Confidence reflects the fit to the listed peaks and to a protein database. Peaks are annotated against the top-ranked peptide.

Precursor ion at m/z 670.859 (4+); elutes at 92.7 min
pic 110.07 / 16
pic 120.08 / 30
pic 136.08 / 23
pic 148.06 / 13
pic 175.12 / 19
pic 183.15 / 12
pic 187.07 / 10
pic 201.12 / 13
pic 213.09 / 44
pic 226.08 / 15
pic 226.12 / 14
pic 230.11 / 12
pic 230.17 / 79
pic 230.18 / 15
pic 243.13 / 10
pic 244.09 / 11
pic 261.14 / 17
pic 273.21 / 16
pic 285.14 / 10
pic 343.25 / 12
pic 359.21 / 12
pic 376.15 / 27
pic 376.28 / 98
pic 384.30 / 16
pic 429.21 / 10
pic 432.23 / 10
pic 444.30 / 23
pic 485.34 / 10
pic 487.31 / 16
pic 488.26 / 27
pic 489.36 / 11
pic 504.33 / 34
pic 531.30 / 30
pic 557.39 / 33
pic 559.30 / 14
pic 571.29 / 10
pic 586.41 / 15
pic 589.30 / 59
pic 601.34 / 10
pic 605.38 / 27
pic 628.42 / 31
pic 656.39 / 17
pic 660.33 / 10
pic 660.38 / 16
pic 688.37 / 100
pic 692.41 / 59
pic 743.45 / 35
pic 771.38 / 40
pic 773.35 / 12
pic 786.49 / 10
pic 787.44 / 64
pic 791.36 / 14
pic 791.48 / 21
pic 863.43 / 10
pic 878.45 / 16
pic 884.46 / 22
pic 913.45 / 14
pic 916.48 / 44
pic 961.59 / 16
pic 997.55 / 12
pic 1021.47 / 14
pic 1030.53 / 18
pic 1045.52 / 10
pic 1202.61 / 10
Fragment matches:
136.08	Y immonium
201.12	internal-TV
213.09	internal-PD
226.08	internal-EN-H2O
230.11	internal-TQ
230.17	cleaved tag
244.09	internal-EN
359.21	b1
376.15	internal-PDY
376.28	y1
487.31	y2-NH3
488.26	b2
504.33	y2
571.29	b3-H2O
589.30	b3
605.38	y3
660.38	a4
688.37	b4
692.41	y4
787.44	b5
791.48	y5
916.48	b6
961.59	y7
1030.53	b7
1202.61	b9
Sequences that fit:
  (tmt)-EETVVENATPDYAAGLVSTQK(tmt) (near certain, 99%)
PTMs: a TMT 6/10/11-plex tag on the N-terminus and a TMT 6/10/11-plex tag on K21
Elemental formula: C111[13C]8H192N26[15N]2O41
Monoisotopic mass: 2679.4009 Da
Share of listed intensity explained: 57%
Cleavages seen: 14 of 20
Protein: Negative elongation factor A (NELFA, Q9H3P2)
Position in protein: 289-309
Organism: Homo sapiens
Precursor neutral mass: 2679.407 Da
Order taken from the database: A8-T9, P10-A14, G15-L16

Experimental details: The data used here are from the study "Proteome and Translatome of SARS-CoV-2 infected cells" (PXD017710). The material is from Homo sapiens. Conditions of this sample: run type: fraction series; material: cells; fraction: 2. For digestion, trypsin was used. Tandem mass spectra were obtained on Q Exactive HF by means of HCD fragmentation.